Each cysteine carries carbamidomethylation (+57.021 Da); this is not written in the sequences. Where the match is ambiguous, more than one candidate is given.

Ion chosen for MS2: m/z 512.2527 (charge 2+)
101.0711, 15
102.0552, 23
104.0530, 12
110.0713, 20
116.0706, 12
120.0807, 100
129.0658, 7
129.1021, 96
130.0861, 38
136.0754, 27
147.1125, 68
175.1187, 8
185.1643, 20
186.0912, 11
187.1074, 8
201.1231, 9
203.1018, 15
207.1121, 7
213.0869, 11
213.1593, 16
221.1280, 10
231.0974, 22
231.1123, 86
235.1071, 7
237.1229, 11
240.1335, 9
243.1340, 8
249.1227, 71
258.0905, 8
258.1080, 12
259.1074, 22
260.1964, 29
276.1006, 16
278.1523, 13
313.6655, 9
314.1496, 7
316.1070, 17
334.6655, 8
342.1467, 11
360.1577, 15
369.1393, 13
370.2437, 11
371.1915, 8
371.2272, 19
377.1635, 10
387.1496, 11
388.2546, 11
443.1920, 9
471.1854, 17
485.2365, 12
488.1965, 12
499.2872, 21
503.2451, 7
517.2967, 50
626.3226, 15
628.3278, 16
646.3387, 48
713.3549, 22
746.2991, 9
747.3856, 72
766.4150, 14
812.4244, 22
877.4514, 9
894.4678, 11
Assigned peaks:
imm F 120.0807
y1-H2O 129.1021
y6 747.3856
a2 249.1227
y1 147.1125
y4 517.2967
y5 646.3387
y1-NH3 130.0861
y2 260.1964
a1 102.0552
b2-H2O 259.1074
int. TE 231.0974
y4-H2O 499.2872
y3-NH3 371.2272
y5-H2O 628.3278
imm Q 101.0711
b3-H2O 360.1577
int. TE-CO 203.1018
int. EEQ-H2O 369.1393
int. EQ 258.1080
int. TEEQ 488.1965
int. EEQ 387.1496
y3-H2O 370.2437
y3 388.2546
int. TE-H2O 213.0869
b6-H2O 746.2991
int. EQL 371.1915
precursor-H2O^2+ 503.2451
First choice: EFTEEQLK, probability 99%
Molecular formula: C45H70N10O17; Calculated monoisotopic mass: 1022.4920 Da; Precursor error: -1.2 ppm; Bonds covered: 6 of 7; Protein match: Transgelin (LOC116290234, A0A6P8HBT5); Position in protein: 152-159; Measured neutral mass: 1022.491 Da; Residues whose order the peaks leave open: E1-F2

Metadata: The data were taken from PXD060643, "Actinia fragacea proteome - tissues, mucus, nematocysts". Taxonomy: Actinia fragacea. Protease used: trypsin. Instrument: Q Exactive HF.